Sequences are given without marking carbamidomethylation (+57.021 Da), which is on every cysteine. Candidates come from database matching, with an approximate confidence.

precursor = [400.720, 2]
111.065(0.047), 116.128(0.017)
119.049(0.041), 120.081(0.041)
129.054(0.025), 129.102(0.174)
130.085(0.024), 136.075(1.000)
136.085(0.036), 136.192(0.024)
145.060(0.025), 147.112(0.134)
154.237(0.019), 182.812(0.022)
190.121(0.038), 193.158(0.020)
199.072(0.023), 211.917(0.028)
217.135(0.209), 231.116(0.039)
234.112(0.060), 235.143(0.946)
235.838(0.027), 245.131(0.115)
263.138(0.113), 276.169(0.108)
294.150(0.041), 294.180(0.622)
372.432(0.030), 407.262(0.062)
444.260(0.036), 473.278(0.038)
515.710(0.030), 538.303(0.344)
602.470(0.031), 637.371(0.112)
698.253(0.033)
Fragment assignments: y1+ = 147.112; y2+ = 294.180; y3+ = 407.262; y4+ = 538.303; y5+ = 637.371; b2+ = 263.138; y1-H2O+ = 129.102; y1-NH3+ = 130.085; y2-H2O+ = 276.169; a2+ = 235.143; internal MI-CO = 217.135; internal VM = 231.116; internal MI = 245.131; immonium F = 120.081; immonium Y = 136.075
Top hit: YVMIFK
Confidence: 99%
Formula: C40H61N7O8S
Calculated monoisotopic mass: 799.4302 Da
Protein match: Sperm-associated antigen 7 (SPAG7, O75391)
Location: 103-108
Species: Homo sapiens
Measured neutral mass: 799.425 Da

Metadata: Taxon: Homo sapiens. Digested with trypsin. For these spectra the fragmentation method was HCD.